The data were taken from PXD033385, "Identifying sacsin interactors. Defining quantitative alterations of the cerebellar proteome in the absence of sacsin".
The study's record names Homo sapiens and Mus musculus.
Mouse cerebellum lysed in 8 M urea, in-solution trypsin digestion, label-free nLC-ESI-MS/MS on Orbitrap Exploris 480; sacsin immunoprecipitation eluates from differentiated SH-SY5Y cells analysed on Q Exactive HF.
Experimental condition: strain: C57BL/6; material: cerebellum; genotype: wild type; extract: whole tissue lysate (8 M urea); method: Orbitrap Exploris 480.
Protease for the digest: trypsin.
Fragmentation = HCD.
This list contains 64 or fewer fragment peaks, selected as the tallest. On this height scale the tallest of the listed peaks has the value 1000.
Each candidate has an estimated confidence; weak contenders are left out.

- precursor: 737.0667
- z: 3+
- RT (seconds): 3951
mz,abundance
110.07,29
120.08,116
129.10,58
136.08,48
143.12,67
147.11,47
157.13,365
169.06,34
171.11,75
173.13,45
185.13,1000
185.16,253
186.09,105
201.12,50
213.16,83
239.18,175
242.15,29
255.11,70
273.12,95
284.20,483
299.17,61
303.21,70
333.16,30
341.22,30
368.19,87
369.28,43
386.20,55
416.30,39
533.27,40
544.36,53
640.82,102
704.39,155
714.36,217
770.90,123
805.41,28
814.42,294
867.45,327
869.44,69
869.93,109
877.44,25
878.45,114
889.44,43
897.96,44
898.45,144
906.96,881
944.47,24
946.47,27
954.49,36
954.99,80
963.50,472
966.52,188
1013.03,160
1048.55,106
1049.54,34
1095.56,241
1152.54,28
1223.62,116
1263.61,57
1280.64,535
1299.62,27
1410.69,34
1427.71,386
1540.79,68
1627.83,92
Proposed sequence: IAVIGQSLFGQEVYC(+57.02)QLRK
Probability correct: 99%
Not ruled out: nothing close
Calculated monoisotopic mass: 2208.1725 Da
Error: +2.6 ppm
Share of listed intensity explained: 93%
Backbone bonds with an ion: 18 of 18
Protein: Cytosolic 10-formyltetrahydrofolate dehydrogenase (Aldh1l1, Q8R0Y6)
Protein's organism: Mus musculus
Matched peaks: 185.13 (b2), 906.96 (y15²⁺), 1280.64 (y10), 284.20 (b3), 963.50 (y16²⁺), 1427.71 (y11), 157.13 (a2), 867.45 (y6), 814.42 (y13²⁺), 185.16 (int(VI-CO)), 1095.56 (y8), 714.36 (y11²⁺), 966.52 (y7), 1013.03 (y17²⁺), 704.39 (y5), 898.45 (y15-NH3²⁺), 770.90 (y12²⁺), 1223.62 (y9), 120.08 (Imm-F), 878.45 (y14²⁺), 869.93 (y14-NH3²⁺), 1048.55 (y18²⁺), 186.09 (int(GQ)), 640.82 (y10²⁺), 273.12 (int(GQS)), 1627.83 (y13), 213.16 (int(VI)), 954.99 (y16-NH3²⁺), 171.11 (int(AV)), 255.11 (int(GQS-H2O)), 303.21 (y2), 869.44 (y14-H2O²⁺), 1540.79 (y12), 143.12 (int(AV-CO)), 299.17 (int(IGQ)), 129.10 (y1-H2O), 1263.61 (y10-NH3), 386.20 (int(IGQS)), 544.36 (y4), 201.12 (int(SL)), 136.08 (Imm-Y), 147.11 (y1), 173.13 (int(SL-CO)), 897.96 (y15-H2O²⁺), 416.30 (y3), 954.49 (y16-H2O²⁺), 1410.69 (y11-NH3), 333.16 (int(FGQ)), 242.15 (int(QL)), 805.41 (y13-H2O²⁺)